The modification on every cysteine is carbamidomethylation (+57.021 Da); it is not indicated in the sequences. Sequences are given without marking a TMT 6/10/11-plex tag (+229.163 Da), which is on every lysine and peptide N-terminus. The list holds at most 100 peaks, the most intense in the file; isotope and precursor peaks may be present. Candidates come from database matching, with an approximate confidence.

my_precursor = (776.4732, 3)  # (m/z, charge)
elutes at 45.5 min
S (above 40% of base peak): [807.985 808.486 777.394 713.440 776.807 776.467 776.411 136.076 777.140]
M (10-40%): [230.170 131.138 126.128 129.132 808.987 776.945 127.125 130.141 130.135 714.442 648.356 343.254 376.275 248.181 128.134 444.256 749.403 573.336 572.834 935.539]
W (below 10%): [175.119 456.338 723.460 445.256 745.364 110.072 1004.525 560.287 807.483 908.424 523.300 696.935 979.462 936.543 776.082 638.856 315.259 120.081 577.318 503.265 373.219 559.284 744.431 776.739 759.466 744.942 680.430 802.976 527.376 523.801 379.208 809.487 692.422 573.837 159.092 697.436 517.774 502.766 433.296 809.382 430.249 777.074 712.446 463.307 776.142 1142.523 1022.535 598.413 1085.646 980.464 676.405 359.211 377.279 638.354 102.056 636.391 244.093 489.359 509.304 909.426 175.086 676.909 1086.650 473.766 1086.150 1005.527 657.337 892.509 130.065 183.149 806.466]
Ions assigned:
| m/z | ion |
|---|---|
| 807.99 | y10++ |
| 808.49 | y10++ M+1 |
| 713.44 | b5 |
| 776.81 | prec+++ M+1 |
| 776.47 | prec+++ |
| 777.14 | prec+++ M+2 |
| 230.17 | cleaved tag |
| 131.14 | tag reporter |
| 126.13 | tag reporter |
| 129.13 | tag reporter |
| 808.99 | y10++ M+2 |
| 127.13 | tag reporter |
| 130.14 | tag reporter |
| 130.14 | tag reporter |
| 714.44 | b5 M+1 |
| 343.25 | b1 |
| 376.28 | y1 |
| 128.13 | tag reporter |
| 935.54 | y6 |
| 456.34 | b2 |
| 723.46 | y4 |
| 696.94 | b9++ |
| 936.54 | y6 M+1 |
| 315.26 | a1 |
| 120.08 | immonium F |
| 759.47 | y9++ |
| 680.43 | int PPQK |
| 802.98 | b11++ |
| 527.38 | b3 |
| 809.49 | y10++ M+3 |
| 697.44 | b9++ M+1 |
| 463.31 | y2 |
| 598.41 | b4 |
| 377.28 | y1 M+1 |
| 892.51 | y12-NH3++ |
Proposed peptide: ILAADPPQKPDFLSK
Probability correct: 0.99
Close rivals: none
Mods: only the fixed ones
Chemical formula: C100[13C]12H182N21[15N]3O28
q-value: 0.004
Measured neutral mass: 2326.398 Da
Termini: one end was not made by the enzyme

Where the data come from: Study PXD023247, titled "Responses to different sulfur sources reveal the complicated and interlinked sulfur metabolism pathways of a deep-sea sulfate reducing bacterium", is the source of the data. The sample was taken from Oceanidesulfovibrio marinus. Sample conditions: run type: fraction series; strain: CS1; material: cells. Protein digestion was performed with trypsin. Fragmentation: HCD; instrument: Q Exactive Plus.